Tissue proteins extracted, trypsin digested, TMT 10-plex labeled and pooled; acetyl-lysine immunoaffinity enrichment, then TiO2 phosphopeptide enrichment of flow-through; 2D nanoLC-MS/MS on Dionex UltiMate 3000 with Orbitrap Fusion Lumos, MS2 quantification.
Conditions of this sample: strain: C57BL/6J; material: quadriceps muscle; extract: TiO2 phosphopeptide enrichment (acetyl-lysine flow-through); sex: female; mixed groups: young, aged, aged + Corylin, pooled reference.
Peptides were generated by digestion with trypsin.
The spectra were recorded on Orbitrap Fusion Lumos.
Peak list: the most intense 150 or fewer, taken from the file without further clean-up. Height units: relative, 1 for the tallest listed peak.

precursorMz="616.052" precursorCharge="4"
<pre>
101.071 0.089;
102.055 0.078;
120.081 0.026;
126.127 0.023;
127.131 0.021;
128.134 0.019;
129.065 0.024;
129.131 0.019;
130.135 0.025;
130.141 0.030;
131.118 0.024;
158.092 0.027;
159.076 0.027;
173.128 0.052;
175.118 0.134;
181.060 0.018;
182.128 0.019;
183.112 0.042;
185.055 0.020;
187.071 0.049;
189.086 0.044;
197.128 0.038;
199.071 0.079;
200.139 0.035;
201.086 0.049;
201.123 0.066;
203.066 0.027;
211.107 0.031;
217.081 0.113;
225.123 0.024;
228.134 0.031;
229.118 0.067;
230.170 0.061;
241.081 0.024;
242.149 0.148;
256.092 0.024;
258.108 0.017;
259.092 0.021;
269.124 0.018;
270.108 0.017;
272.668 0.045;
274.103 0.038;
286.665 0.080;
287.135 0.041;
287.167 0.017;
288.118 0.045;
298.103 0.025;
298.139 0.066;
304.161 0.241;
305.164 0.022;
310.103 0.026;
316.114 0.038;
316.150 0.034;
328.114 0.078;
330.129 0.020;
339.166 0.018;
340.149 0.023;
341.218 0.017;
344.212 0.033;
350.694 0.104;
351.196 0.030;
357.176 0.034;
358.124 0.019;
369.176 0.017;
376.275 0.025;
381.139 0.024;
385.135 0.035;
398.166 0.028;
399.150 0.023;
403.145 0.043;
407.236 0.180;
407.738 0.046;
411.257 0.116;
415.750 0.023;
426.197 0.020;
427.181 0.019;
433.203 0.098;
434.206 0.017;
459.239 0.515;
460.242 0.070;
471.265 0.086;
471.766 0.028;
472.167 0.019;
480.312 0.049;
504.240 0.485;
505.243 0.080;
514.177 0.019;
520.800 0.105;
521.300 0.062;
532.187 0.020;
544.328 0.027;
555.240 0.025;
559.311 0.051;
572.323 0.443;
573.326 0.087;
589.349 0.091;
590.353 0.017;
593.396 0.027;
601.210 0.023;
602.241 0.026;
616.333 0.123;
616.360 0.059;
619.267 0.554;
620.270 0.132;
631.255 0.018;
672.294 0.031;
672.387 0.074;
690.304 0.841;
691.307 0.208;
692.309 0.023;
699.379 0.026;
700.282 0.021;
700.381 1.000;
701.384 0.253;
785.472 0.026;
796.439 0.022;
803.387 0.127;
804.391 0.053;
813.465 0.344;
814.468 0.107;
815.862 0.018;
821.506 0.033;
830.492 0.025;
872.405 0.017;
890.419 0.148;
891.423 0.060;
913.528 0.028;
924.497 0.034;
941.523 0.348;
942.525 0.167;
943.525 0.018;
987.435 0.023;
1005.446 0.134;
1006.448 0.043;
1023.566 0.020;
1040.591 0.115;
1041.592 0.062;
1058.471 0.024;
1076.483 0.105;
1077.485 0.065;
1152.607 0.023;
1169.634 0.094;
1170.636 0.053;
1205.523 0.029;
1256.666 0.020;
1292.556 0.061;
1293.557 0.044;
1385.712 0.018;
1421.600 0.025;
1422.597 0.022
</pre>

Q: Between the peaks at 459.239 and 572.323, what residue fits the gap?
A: The difference is 113.084, which corresponds to leucine or isoleucine (L/I), residue mass 113.084.

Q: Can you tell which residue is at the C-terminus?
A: It is arginine (R).

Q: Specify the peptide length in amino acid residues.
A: The peptide is 20 residues long.

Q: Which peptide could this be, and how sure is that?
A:
- [TMT6plex]-NDLQLQVQ[Deamidated]SEADSLADAEER 99%

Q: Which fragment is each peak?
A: 101.071 is immonium Q, 102.055 is immonium E, 126.127 is tag reporter, 127.131 is tag reporter, 128.134 is tag reporter, 129.131 is tag reporter, 130.135 is tag reporter, 130.141 is tag reporter, 158.092 is y1-NH3+, 159.076 is int. AD-CO, 173.128 is int. SL-CO, 175.118 is y1+, 183.112 is int. SL-H2O, 185.055 is int. DS-H2O, 187.071 is int. AD, 189.086 is int. Q[Deamidated]S-CO, 199.071 is int. Q[Deamidated]S-H2O, 200.139 is int. QV-CO, 201.086 is int. EA, 201.123 is int. SL, 203.066 is int. DS, 217.081 is int. Q[Deamidated]S, 228.134 is int. QV, 229.118 is int. DL, 230.170 is cleaved tag, 241.081 is int. EE-H2O, 242.149 is int. LQ, 256.092 is int. ADS-H2O, 258.108 is int. ADA, 259.092 is int. EE, 270.108 is int. SEA-H2O, 274.103 is int. ADS, 287.135 is y2-NH3+, 288.118 is int. SEA, 298.103 is int. EAD-H2O, 298.139 is int. VQ[Deamidated]S-H2O, 304.161 is y2+, 305.164 is y2+ iso1, 316.114 is int. EAD, 316.150 is int. VQ[Deamidated]S, 330.129 is int. AEE, 341.218 is int. LQV, 344.212 is b1+, 357.176 is int. DLQ, 403.145 is int. SEAD, 433.203 is y3+, 434.206 is y3+ iso1, 459.239 is b2+, 460.242 is b2+ iso1, 504.240 is y4+, 505.243 is y4+ iso1, 544.328 is a3+, 572.323 is b3+, 573.326 is b3+ iso1, 602.241 is y5-NH3+, 619.267 is y5+, 620.270 is y5+ iso1, 672.294 is y6-H2O+, 672.387 is a4+, 690.304 is y6+, 691.307 is y6+ iso1, 692.309 is y6+ iso2, 700.381 is b4+, 701.384 is b4+ iso1, 785.472 is a5+, 796.439 is b5-NH3+, 803.387 is y7+, 804.391 is y7+ iso1, 813.465 is b5+, 814.468 is b5+ iso1, 815.862 is y15-H2O++, 872.405 is y8-H2O+, 890.419 is y8+, 891.423 is y8+ iso1, 913.528 is a6+, 924.497 is b6-NH3+, 941.523 is b6+, 942.525 is b6+ iso1, 943.525 is b6+ iso2, 987.435 is y9-H2O+, 1005.446 is y9+, 1006.448 is y9+ iso1, 1023.566 is b7-NH3+, 1040.591 is b7+, 1041.592 is b7+ iso1, 1058.471 is y10-H2O+, 1076.483 is y10+, 1077.485 is y10+ iso1, 1152.607 is b8-NH3+, 1169.634 is b8+, 1170.636 is b8+ iso1, 1205.523 is y11+, 1256.666 is b9+, 1292.556 is y12+, 1293.557 is y12+ iso1, 1385.712 is b10+, 1421.600 is y13+, 1422.597 is y13+ iso1

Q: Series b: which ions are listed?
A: b1, b2, b3, b4, b5, b6, b7, b8, b9 and b10.

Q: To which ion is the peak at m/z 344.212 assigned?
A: The signal at m/z 344.212 is annotated b1+: the first residue (N), charge 1+.

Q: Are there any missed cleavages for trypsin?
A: None were missed.